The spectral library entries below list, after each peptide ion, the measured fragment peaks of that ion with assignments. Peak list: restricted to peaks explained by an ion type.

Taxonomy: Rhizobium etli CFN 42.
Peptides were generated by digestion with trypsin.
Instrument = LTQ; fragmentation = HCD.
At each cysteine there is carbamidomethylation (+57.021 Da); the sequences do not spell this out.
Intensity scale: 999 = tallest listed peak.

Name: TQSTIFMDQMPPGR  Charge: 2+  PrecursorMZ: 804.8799
157.109 67 y1-H2O
175.119 237 y1
230.114 371 b2
299.136 59 b3-H2O
317.146 74 b3
329.194 91 y3
400.184 183 b4-H2O
409.220 75 y4-NH3
426.247 795 y4
513.268 63 b5-H2O
557.289 115 y5
685.347 191 y6
800.375 212 y7
931.414 356 y8
1078.484 999 y9
1191.567 273 y10
1292.616 211 y11
1379.649 617 y12
Estimated probability: 0.99

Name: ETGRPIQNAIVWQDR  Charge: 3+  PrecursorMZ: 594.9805
159.077 161 int TG
159.092 52 imm. W
175.120 221 y1
213.088 44 b2-H2O
231.098 46 b2
243.109 44 int QN
382.707 43 b7-H2O^2+
418.206 144 y3
426.211 167 b4-H2O
439.729 90 b8-H2O^2+
448.734 98 b8^2+
475.248 141 b9-H2O^2+
484.253 203 b9^2+
604.286 597 y4
636.348 198 b6-H2O
654.360 45 b6
703.354 999 y5
764.407 126 b7-H2O
776.923 112 y13^2+
782.417 89 b7
816.436 426 y6
878.450 157 b8-H2O
887.474 95 y7
896.461 64 b8
939.503 76 a9
949.488 165 b9-H2O
967.499 293 b9
1001.519 115 y8
1052.591 42 a10
1062.572 57 b10-H2O
1080.584 90 b10
Estimated probability: 0.99

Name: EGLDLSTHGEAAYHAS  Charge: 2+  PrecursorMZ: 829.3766
110.072 999 imm. H
136.076 139 imm. Y
187.072 91 b2
201.124 47 int LS
209.104 206 int HA
273.135 44 int YH-CO
282.146 57 b3-H2O
286.140 60 int GLD
296.136 57 y3-H2O
301.130 121 int YH
314.146 351 y3
372.167 63 int AYH
397.172 159 b4-H2O
415.182 171 b4
471.709 54 y9^2+
477.210 106 y4
548.245 43 y5
601.273 47 y6-H2O
619.283 79 y6
622.292 71 y12^2+
679.805 55 y13^2+
727.342 129 y14-H2O^2+
732.334 50 b14-H2O^2+
741.339 167 b14^2+
776.859 61 b15^2+
805.349 170 y8
820.372 153 precursor-H2O^2+
825.411 53 a8
835.398 64 b8-H2O
853.411 103 b8
910.430 49 b9
942.409 223 y9
1021.460 52 b10-H2O
1025.436 83 y10-H2O
1039.469 124 b10
1043.458 124 y10
1092.496 64 b11-H2O
1110.507 140 b11
1130.486 221 y11
1153.551 52 a12
1163.534 200 b12-H2O
1181.545 417 b12
1243.576 65 y12
1316.620 137 a13
1326.599 264 b13-H2O
1344.609 609 b13
1358.599 69 y13
Estimated probability: 0.99

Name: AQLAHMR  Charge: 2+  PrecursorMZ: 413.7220
110.072 124 imm. H
158.093 44 y1-NH3
172.109 32 a2
175.120 358 y1
183.077 314 b2-NH3
200.104 556 b2
209.104 49 int AH
257.632 74 y4^2+
306.160 128 y2
313.188 85 b3
314.174 83 y5^2+
322.188 68 int LAH
369.690 250 y6-NH3^2+
426.193 56 y3-NH3
443.220 280 y3
497.231 39 y4-NH3
504.254 59 b5-NH3
514.257 645 y4
610.315 68 y5-NH3
627.341 999 y5
738.374 110 y6-NH3
Estimated probability: 0.99

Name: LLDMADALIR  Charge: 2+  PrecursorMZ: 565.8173
158.093 71 y1-NH3
175.119 458 y1
199.181 464 a2
227.176 148 b2
288.204 74 y2
342.203 177 b3
472.325 143 y4
587.353 126 y5
658.390 230 y6
789.432 208 y7
904.458 999 y8
1017.545 131 y9
Estimated probability: 0.99

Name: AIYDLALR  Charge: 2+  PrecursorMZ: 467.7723
136.076 185 imm. Y
157.134 670 a2
158.093 16 y1-NH3
175.119 144 y1
185.129 135 b2
251.103 28 int YD-CO
271.177 26 y2-NH3
279.098 52 int YD
288.204 40 y2
300.156 20 int DLA
342.214 16 y3-NH3
359.241 91 y3
392.183 34 int IYD
463.219 31 b4
472.325 349 y4
587.352 305 y5
733.390 20 y6-NH3
750.416 999 y6
863.498 17 y7
Estimated probability: 0.99